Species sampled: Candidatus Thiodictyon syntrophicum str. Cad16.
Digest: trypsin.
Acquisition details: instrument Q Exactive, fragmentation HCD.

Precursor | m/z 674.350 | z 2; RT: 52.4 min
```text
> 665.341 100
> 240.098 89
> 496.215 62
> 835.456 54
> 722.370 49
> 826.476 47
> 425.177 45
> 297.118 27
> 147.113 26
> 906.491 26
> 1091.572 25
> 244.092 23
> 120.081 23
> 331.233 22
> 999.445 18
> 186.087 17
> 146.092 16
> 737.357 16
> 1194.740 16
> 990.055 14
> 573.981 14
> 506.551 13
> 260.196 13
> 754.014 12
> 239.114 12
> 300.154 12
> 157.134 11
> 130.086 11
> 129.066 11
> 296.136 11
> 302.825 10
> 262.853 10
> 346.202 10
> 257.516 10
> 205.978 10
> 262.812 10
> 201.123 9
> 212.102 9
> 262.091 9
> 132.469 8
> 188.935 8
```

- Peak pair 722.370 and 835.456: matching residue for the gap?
  Gap 113.086: leucine or isoleucine (L/I), residue mass 113.084.

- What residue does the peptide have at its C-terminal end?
  K, that is, lysine.

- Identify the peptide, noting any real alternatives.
  QQGQALEFDAIK (99%)

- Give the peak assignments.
  147.113	y1
260.196	y2
331.233	y3
722.370	y6
835.456	y7
906.491	y8
1091.572	y10
130.086	y1-17
239.114	b2-18
240.098	b2-17
296.136	b3-18
297.118	b3-17
425.177	b4-17
496.215	b5-17
737.357	b7-18
999.445	b9-18
665.341	p-18(2+)
186.087	internal QG
300.154	internal DAI
120.081	F immonium

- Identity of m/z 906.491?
  The signal at m/z 906.491 is annotated y8: the last 8 residues (ALEFDAIK), charge 1+.